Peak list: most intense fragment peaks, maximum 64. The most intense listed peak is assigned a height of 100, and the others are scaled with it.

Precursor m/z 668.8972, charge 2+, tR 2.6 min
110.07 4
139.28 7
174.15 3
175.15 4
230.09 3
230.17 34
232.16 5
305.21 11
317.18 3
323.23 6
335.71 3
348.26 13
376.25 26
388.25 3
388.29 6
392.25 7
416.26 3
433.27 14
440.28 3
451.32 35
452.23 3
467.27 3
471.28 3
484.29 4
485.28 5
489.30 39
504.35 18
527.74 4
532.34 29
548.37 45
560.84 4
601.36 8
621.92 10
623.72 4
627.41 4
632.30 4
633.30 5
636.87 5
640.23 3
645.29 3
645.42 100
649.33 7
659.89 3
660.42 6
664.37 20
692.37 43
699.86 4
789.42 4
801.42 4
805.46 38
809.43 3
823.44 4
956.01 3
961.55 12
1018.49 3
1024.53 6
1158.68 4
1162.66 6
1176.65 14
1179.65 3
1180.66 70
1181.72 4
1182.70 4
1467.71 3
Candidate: [+304.2071]-AGVC[+57.0215]PPK[+304.2071]
ID confidence: almost certain, 99%
Alternatives: none
Formula: C47[13C]14H103N11[15N]4O15S | Calculated mass: 1335.7830 Da | Share of listed intensity explained: 54% | Bond coverage: 6 of 6 | Protein's organism: Homo sapiens | Neutral mass: 1335.780 Da
Identified fragments:
451.32  y(1) +K[+304.2071]
548.37  y(2) +P
645.42  y(3) +P
805.46  y(4) +C[+57.0215]
961.55  y(6) +GV
376.25  b(1) +[+304.2071]-A
433.27  b(2) +G
532.34  b(3) +V
692.37  b(4) +C[+57.0215]
789.42  b(5) +P
627.41  y(3)-H2O
348.26  a(1)
504.35  a(3)
664.37  a(4)
659.89  p-H2O 2+
305.21  whole tag

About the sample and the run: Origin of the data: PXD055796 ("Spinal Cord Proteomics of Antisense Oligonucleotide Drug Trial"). This sample is of Homo sapiens origin. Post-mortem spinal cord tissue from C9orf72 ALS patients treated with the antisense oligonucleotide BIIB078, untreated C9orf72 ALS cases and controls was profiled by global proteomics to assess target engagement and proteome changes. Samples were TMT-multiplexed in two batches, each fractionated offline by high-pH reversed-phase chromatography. Experimental condition: run type: fraction series; material: spinal cord tissue; extract: high-pH reversed-phase peptide fraction; fraction: 05. The protease used was trypsin. Spectra from Orbitrap Astral, fragmentation method HCD.